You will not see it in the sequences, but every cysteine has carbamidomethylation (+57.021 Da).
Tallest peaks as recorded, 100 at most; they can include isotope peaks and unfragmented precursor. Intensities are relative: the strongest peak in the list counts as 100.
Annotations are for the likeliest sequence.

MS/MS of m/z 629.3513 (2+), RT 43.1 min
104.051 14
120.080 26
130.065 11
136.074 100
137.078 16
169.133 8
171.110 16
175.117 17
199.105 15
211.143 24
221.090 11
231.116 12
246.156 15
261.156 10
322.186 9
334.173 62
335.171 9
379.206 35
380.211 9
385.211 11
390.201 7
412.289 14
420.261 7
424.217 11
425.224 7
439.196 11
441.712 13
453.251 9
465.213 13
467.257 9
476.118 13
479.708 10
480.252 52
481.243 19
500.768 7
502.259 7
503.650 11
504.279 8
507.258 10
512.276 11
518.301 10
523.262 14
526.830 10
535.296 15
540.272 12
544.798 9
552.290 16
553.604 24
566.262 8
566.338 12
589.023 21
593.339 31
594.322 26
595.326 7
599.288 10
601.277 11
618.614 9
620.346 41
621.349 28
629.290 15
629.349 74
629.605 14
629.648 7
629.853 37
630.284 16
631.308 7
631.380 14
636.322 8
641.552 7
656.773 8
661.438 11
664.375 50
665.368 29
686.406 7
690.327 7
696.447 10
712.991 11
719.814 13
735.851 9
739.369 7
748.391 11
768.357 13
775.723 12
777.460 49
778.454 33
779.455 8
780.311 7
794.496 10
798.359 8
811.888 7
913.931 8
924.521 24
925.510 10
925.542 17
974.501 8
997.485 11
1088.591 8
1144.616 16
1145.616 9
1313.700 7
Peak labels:
y1 +R 175.117
y2 +F 322.186
y3 +G 379.206
y4 +T 480.252
y5 +L 593.339
y6 +A 664.375
y7 +L 777.460
y8 +F 924.521
y10 +GY 1144.616
b2 +LG 171.110
b3 +Y 334.173
b4 +F 481.243
b5 +L 594.322
b6 +A 665.368
b7 +L 778.454
y9-H2O 2+ 535.296
precursor-H2O 2+ 620.346
precursor 2+ 629.349
int(GY) 221.090
int(FL) 261.156
int(YFL) 424.217
Imm-F 120.080
Imm-Y 136.074
Imm-Y isotope 137.078
y3 isotope 380.211
int(YFL) isotope 425.224
b5 isotope 595.326
precursor 2+ isotope 629.853
b7 isotope 779.455
y10 isotope 1145.616
First choice: LGYFLALTGFR - 0.99
Mods: none
Precursor mass error: -2.9 ppm
Matched intensity: 52%
Bond coverage: 10 of 10
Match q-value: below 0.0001
Protein match: 3-hydroxyisobutyryl-CoA hydrolase, mitochondrial (HIBCH, Q6NVY1)
Protein positions: 191-201
Taxon: Homo sapiens

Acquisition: Biological source: Homo sapiens. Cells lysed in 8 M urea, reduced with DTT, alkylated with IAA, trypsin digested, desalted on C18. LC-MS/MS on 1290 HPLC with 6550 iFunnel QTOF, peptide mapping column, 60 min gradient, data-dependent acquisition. The sample: strain: HepaRG; material: differentiated HepaRG cells. Proteins were cut into peptides with trypsin. For these measurements the instrument was 6550 iFunnel Q-TOF LC/MS.